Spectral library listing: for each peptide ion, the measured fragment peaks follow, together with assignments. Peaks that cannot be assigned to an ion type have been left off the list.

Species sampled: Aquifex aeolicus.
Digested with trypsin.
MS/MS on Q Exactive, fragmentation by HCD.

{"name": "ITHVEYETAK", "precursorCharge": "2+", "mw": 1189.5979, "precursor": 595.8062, "ms2": {"187.1440": [161, "a2"], "200.1389": [26, "y2-H2O"], "209.1398": [110, "internal-HV-CO"], "215.1387": [53, "b2"], "218.1498": [111, "y2"], "221.1037": [25, "internal-TH-H2O"], "229.1182": [20, "internal-VE"], "237.1345": [121, "internal-HV"], "239.1141": [168, "internal-TH"], "293.1129": [34, "internal-EY"], "319.1974": [148, "y3"], "334.1873": [148, "b3-H2O"], "338.1817": [66, "internal-THV"], "348.1669": [30, "internal-HVE-H2O"], "352.1976": [238, "b3"], "366.1756": [52, "internal-HVE"], "423.2713": [27, "a4"], "430.2316": [21, "y4-H2O"], "448.2417": [35, "y4"], "451.2680": [77, "b4"], "479.7339": [47, "y8-H2O^2"], "488.7403": [999, "y8^2"], "529.2405": [25, "internal-HVEY"], "530.2570": [71, "y9-H2O^2"], "539.2644": [356, "y9^2"], "580.3104": [47, "b5"], "586.7978": [53, "precursor-H2O^2"], "611.3052": [116, "y5"], "722.3304": [63, "y6-H2O"], "740.3462": [383, "y6"], "743.3741": [28, "b6"], "821.4084": [21, "y7-H2O"], "839.4147": [626, "y7"], "872.4119": [52, "b7"], "955.4567": [38, "b8-H2O"], "976.4725": [239, "y8"], "1044.4969": [22, "b9"], "1077.5250": [42, "y9"]}}
Certainty: 0.99

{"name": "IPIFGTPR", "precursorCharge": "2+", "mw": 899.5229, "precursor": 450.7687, "ms2": {"158.0921": [11, "y1-NH3"], "175.1187": [54, "y1"], "183.1491": [599, "a2"], "211.1439": [367, "b2"], "255.1446": [51, "y2-NH3"], "272.1706": [28, "y2"], "324.2273": [17, "b3"], "358.2110": [41, "internal-PIF"], "373.2181": [17, "y3"], "385.2205": [13, "y7-H2O^2"], "394.2262": [354, "y7^2"], "412.2316": [22, "y4-H2O"], "430.2404": [212, "y4"], "559.3005": [27, "y5-H2O"], "577.3087": [999, "y5"], "672.3834": [15, "y6-H2O"], "690.3926": [435, "y6"], "787.4446": [255, "y7"]}}
Certainty: 0.99

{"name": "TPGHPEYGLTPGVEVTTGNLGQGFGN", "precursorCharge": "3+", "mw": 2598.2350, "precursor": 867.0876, "ms2": {"155.0815": [259, "internal-PG"], "173.0558": [466, "y2-NH3"], "177.1021": [125, "internal-GF-CO"], "187.1435": [135, "internal-LT-CO"], "190.0821": [617, "y2"], "197.1284": [125, "internal-LT-H2O"], "201.1223": [153, "internal-VT"], "205.0962": [152, "internal-GF"], "215.1390": [188, "internal-LT"], "229.1169": [115, "internal-VE"], "254.1497": [185, "internal-PGV"], "337.1504": [205, "y3"], "355.1967": [125, "internal-TPGV"], "376.1618": [148, "y4-H2O"], "383.1918": [531, "internal-PGVE"], "393.1870": [253, "b4"], "394.1748": [151, "y4"], "431.2150": [292, "internal-EVTT"], "482.2591": [166, "internal-PGVEV"], "522.2322": [116, "y5"], "527.2589": [156, "b10^2"], "579.2552": [153, "y6"], "604.2917": [149, "b12^2"], "718.3513": [188, "b14^2"], "782.3595": [155, "b7"], "839.3696": [157, "b8"], "952.4500": [568, "b9"], "1025.5001": [157, "a10"], "1035.4825": [426, "b10-H2O"], "1053.4965": [834, "b10"], "1065.5012": [159, "y11"], "1189.5631": [999, "b12-H2O"], "1207.5759": [208, "b12"], "1306.6334": [186, "b13"], "1435.6841": [147, "b14"], "1546.7510": [136, "y16"]}}
Certainty: 0.99

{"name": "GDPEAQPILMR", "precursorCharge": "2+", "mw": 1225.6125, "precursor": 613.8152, "ms2": {"175.1190": [228, "y1"], "270.1082": [62, "b3"], "298.1400": [234, "internal-PEA"], "306.1595": [56, "y2"], "399.1513": [69, "b4"], "426.1977": [218, "internal-PEAQ"], "470.1899": [115, "b5"], "518.7880": [44, "y9-H2O^2"], "527.7890": [396, "y9^2"], "598.2444": [65, "b6"], "629.3806": [999, "y5"], "740.4158": [47, "y6-NH3"], "757.4394": [313, "y6"], "811.4555": [40, "y7-NH3"], "828.4758": [577, "y7"], "957.5168": [231, "y8"], "1054.5748": [79, "y9"]}}
Certainty: 0.99

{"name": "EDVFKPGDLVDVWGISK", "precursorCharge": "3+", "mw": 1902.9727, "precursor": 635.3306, "ms2": {"159.0916": [232, "Imm-W"], "187.1076": [197, "internal-DV-CO"], "201.1232": [174, "internal-IS"], "215.1030": [123, "internal-DV"], "217.0815": [72, "a2"], "227.0662": [138, "b2-H2O"], "229.1179": [61, "internal-DL"], "234.1448": [351, "y2"], "244.1083": [80, "internal-WG"], "245.0763": [236, "b2"], "270.1082": [135, "internal-PGD"], "276.1707": [225, "internal-FK"], "326.1346": [61, "b3-H2O"], "344.1463": [71, "b3"], "347.2302": [56, "y3"], "383.1924": [160, "internal-PGDL"], "398.2018": [102, "internal-KPGD"], "404.2507": [390, "y4"], "458.2040": [349, "internal-DVWG"], "473.2044": [76, "b4-H2O"], "590.3302": [650, "y5"], "597.2869": [181, "internal-PGDLVD"], "643.3447": [76, "y12^2"], "643.8456": [78, "y12^2 M+1"], "689.4001": [284, "y6"], "707.3893": [100, "y13^2"], "804.4246": [999, "y7"], "870.3979": [434, "b8-H2O"], "903.4908": [259, "y8"], "983.4848": [280, "b9-H2O"], "1001.4977": [118, "b9"], "1197.5804": [112, "b11-H2O"], "1285.6830": [240, "y12"]}}
Certainty: 0.99